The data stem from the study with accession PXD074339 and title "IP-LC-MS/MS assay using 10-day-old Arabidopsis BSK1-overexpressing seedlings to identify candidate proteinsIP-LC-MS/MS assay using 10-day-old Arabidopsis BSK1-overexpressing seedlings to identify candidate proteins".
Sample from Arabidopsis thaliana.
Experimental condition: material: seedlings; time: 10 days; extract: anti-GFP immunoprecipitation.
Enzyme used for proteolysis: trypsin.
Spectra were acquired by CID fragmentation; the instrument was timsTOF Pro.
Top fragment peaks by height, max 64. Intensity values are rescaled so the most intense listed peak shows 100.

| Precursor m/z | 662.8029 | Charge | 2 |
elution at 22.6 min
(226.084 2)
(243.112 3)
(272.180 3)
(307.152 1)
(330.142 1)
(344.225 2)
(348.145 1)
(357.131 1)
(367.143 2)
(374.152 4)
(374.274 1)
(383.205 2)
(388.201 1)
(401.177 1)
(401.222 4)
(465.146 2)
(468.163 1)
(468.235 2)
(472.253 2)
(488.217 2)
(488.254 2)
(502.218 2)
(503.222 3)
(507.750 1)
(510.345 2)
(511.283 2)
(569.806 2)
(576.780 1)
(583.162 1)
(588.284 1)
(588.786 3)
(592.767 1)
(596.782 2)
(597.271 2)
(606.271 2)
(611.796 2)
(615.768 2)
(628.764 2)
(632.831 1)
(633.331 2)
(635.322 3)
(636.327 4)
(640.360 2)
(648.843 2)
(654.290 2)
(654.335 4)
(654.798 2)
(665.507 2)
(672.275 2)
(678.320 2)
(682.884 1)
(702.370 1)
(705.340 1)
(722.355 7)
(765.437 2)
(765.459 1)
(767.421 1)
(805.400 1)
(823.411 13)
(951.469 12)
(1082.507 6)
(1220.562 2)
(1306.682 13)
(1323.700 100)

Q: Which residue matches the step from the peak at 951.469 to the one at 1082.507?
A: Delta = 131.038; match: methionine (M) (residue mass 131.040).

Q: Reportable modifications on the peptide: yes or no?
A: No modification to report.

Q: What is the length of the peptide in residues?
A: 11 residues.

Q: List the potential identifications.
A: NQMQTSFSEPR, near certain

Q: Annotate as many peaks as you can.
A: b2-NH3+ 226.084 | b2+ 243.112 | y2+ 272.180 | b3-NH3+ 357.131 | b3+ 374.152 | y3-H2O+ 383.205 | y3+ 401.222 | y4+ 488.254 | b4+ 502.218 | y10-H2O++ 596.782 | y10-NH3++ 597.271 | y5+ 635.322 | precursor-NH3++ 654.290 | precursor-NH3++ 13C 654.798 | b6-H2O+ 672.275 | y6-NH3+ 705.340 | y6+ 722.355 | y7-H2O+ 805.400 | y7+ 823.411 | y8+ 951.469 | y9+ 1082.507

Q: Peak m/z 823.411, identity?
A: m/z 823.411 is labelled y7+, which refers to the last 7 residues (TSFSEPR), charge 1+.

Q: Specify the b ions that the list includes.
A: b2, b3 and b4.

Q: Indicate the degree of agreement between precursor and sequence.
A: With a calculated m/z of 662.8012, the error comes to +2.6 ppm.

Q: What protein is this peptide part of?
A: Small ribosomal subunit protein uS2z (RPSaA, Q08682), residues 114 to 124; number of other genes with the same peptide: 5.